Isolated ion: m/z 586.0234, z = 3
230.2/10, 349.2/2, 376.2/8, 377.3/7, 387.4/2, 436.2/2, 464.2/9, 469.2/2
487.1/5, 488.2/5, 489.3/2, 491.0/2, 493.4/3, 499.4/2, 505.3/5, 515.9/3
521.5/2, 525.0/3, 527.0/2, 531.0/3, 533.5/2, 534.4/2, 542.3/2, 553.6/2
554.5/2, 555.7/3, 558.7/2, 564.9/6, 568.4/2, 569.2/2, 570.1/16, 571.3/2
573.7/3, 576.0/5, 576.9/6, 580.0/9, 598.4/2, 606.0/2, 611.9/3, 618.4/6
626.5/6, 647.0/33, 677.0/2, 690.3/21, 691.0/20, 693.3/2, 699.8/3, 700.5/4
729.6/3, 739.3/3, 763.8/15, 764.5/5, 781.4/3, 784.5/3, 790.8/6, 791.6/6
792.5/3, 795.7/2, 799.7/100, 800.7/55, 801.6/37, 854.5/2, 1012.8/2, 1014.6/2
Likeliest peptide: (+229.16)-FSPGYK(+229.16)IEK(+229.16) (99%)
Modifications: a TMT 6/10/11-plex tag on the N-terminus, a TMT 6/10/11-plex tag on K6 and a TMT 6/10/11-plex tag on K9; Formula: C75[13C]12H137N14[15N]3O20; Mass error: -3.2 ppm; Matched intensity: 27%; Neutral mass: 1755.048 Da; Residues whose order the peaks leave open: G4-Y5, K6-I7
Interpreted peaks:
230.2/10 = unassigned, 349.2/2 = a1, 376.2/8 = y1, 377.3/7 = unassigned, 387.4/2 = unassigned, 436.2/2 = unassigned, 464.2/9 = b2, 469.2/2 = unassigned
487.1/5 = unassigned, 488.2/5 = unassigned, 489.3/2 = unassigned, 491.0/2 = unassigned, 493.4/3 = unassigned, 499.4/2 = unassigned, 505.3/5 = y2, 515.9/3 = unassigned
521.5/2 = unassigned, 525.0/3 = unassigned, 527.0/2 = unassigned, 531.0/3 = unassigned, 533.5/2 = unassigned, 534.4/2 = unassigned, 542.3/2 = unassigned, 553.6/2 = unassigned
554.5/2 = unassigned, 555.7/3 = unassigned, 558.7/2 = unassigned, 564.9/6 = unassigned, 568.4/2 = unassigned, 569.2/2 = unassigned, 570.1/16 = y5^2 or b6^2, 571.3/2 = unassigned
573.7/3 = unassigned, 576.0/5 = unassigned, 576.9/6 = unassigned, 580.0/9 = precursor-H2O^3, 598.4/2 = y6^2, 606.0/2 = unassigned, 611.9/3 = unassigned, 618.4/6 = unassigned
626.5/6 = b7^2, 647.0/33 = y7^2, 677.0/2 = unassigned, 690.3/21 = y8^2, 691.0/20 = b8^2, 693.3/2 = unassigned, 699.8/3 = unassigned, 700.5/4 = unassigned
729.6/3 = unassigned, 739.3/3 = unassigned, 763.8/15 = unassigned, 764.5/5 = unassigned, 781.4/3 = b5, 784.5/3 = unassigned, 790.8/6 = unassigned, 791.6/6 = unassigned
792.5/3 = unassigned, 795.7/2 = unassigned, 799.7/100 = unassigned, 800.7/55 = unassigned, 801.6/37 = unassigned, 854.5/2 = unassigned, 1012.8/2 = unassigned, 1014.6/2 = unassigned

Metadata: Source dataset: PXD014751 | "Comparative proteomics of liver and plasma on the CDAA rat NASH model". The sample comes from Rattus norvegicus. For digestion, trypsin was used. Instrument: Orbitrap Fusion Lumos (fragmentation by CID). Fragments were measured at unit resolution, so match them within 0.5 m/z.